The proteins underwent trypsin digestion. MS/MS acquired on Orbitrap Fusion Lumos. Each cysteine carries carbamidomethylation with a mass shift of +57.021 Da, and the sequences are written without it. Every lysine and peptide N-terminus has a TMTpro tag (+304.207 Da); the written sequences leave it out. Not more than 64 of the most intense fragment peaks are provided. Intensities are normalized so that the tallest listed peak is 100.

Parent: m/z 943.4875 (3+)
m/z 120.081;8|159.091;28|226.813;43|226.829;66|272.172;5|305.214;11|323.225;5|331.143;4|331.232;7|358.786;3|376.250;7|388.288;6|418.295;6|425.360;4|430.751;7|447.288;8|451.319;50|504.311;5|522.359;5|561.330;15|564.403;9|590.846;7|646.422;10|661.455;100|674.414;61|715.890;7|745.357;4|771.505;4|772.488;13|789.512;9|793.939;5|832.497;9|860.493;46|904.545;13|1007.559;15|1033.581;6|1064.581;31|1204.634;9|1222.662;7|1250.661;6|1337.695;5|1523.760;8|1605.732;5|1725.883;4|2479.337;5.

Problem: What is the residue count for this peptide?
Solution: 21 residues long.

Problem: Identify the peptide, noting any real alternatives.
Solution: AAGGLWFGWSGETGNEDQPLK
Match probability: 0.99
Not ruled out: n/a

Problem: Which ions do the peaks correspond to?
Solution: 120.08 (immonium F) | 159.09 (immonium W) | 305.21 (whole tag) | 331.23 (y3^2) | 376.25 (b1) | 447.29 (b2) | 451.32 (y1) | 504.31 (b3) | 561.33 (b4) | 564.40 (y2) | 646.42 (a5) | 661.46 (y3) | 674.41 (b5) | 771.51 (y4-H2O) | 772.49 (y4-NH3) | 789.51 (y4) | 832.50 (a6) | 860.49 (b6) | 904.55 (y5) | 1007.56 (b7) | 1033.58 (y6) | 1064.58 (b8) | 1222.66 (a9) | 1250.66 (b9) | 1337.70 (b10) | 1523.76 (b12)